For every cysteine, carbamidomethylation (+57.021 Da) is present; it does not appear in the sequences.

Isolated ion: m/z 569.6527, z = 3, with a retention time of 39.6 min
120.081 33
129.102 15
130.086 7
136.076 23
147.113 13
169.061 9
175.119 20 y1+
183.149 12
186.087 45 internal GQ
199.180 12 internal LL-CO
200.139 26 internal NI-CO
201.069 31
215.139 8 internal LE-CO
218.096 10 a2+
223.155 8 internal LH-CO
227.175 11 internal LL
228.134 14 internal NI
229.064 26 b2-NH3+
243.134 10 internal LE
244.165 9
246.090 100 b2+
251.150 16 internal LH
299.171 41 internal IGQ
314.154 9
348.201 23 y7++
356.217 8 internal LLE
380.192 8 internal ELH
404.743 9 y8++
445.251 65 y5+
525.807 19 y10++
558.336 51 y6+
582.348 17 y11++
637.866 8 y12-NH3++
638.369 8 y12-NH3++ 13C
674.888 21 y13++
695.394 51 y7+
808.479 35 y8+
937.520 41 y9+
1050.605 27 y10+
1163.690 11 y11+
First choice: MNIGQLLELHLGAAAR
P(correct): 0.99
Formula: C74H127N23O21S | Mass error: +3.8 ppm | Intensity explained: 82% | Cleavages seen: 10 of 15 | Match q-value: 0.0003 | Precursor neutral mass: 1705.936 Da

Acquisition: Peptides were generated by digestion with trypsin. For these measurements the instrument was Q Exactive and fragmentation was done by HCD.